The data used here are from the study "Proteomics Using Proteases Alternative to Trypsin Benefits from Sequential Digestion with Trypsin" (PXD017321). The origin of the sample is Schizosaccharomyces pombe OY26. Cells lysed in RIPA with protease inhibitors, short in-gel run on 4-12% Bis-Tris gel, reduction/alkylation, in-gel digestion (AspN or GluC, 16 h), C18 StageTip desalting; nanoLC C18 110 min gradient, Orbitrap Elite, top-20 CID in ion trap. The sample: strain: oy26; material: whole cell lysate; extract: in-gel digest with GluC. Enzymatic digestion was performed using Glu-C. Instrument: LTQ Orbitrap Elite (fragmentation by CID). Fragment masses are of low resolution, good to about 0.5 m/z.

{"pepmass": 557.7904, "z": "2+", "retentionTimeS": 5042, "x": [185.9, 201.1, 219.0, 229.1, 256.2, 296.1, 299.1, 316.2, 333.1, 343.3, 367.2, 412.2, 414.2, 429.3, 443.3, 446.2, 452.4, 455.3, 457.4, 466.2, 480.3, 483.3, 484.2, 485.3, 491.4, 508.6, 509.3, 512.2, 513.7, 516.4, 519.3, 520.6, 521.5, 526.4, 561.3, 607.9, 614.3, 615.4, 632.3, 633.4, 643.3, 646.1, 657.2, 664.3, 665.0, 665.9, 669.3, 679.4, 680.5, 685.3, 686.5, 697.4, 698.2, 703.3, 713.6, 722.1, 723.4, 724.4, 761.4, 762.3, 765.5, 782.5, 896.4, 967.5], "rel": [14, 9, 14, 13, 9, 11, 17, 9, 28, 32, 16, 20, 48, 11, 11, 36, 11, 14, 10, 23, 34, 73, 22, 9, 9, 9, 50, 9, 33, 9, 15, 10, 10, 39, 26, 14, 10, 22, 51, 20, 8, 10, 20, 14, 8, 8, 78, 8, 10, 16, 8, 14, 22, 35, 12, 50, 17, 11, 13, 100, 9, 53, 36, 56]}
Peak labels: y2 219.0, y3 333.1, y4 446.2, y5 561.3, y6 632.3, y7 703.3, b3 299.1, b4 412.2, b5 483.3, b7 669.3, b8 782.5, b9 896.4, b10 967.5, y2-18 201.1, y7-18 685.3, b5-17 466.2, b5 iso1 484.2, y6 iso1 633.4, y7-18 iso1 686.5
Likeliest peptide: LGQLAADINAE, 99%
Precursor error: -0.3 ppm | Matched intensity: 43% | Bond coverage: 8 of 10 | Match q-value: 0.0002 | Organism: Schizosaccharomyces pombe | Precursor neutral mass: 1113.566 Da | Order not fixed by the main ion series: L1-Q3